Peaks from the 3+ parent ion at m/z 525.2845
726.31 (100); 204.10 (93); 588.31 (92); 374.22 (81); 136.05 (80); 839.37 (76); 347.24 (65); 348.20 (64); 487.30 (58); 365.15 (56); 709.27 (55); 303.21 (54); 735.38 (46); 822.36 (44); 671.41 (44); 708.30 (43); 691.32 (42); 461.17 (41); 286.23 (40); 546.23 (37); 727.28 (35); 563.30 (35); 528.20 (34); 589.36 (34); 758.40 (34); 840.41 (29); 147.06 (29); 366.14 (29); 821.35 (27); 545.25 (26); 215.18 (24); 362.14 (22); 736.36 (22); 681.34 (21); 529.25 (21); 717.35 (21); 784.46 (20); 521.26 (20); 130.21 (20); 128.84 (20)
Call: QVHPTYLM[Oxidation]TLAVGK (99%)
PTMs: oxidation on M8; Elemental formula: C71H116N18O20S; Cleavages seen: 10 of 13; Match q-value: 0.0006; Protein match: Aminopeptidase N (Tery_0295, Q119P9); Location: 200-213; Species: Trichodesmium erythraeum; Neutral mass: 1572.832 Da; Order taken from the database: Q1-H3, P4-T5
Ion assignments: y1 147.06 | y2 204.10 | y3 303.21 | y4 374.22 | y5 487.30 | y6 588.31 | y7 735.38 | b3 365.15 | b5 563.30 | b6 726.31 | b7 839.37 | y7-H2O 717.35 | b5-H2O 545.25 | b5-NH3 546.23 | b6-H2O 708.30 | b6-NH3 709.27 | b7-H2O 821.35 | Y immonium 136.05 | y6 isotope 589.36 | b6 isotope 727.28 | y7 isotope 736.36 | b7 isotope 840.41

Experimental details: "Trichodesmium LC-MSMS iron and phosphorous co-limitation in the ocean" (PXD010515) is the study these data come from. The sample was prepared from Trichodesmium erythraeum IMS101. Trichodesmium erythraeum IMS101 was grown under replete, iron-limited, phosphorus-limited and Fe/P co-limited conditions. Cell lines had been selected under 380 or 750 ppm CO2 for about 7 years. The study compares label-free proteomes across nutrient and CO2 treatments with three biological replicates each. The sample: strain: IMS101. Enzyme used for proteolysis: trypsin. Spectra were acquired on Orbitrap Fusion. MS2 resolution: low (0.5 m/z tolerance).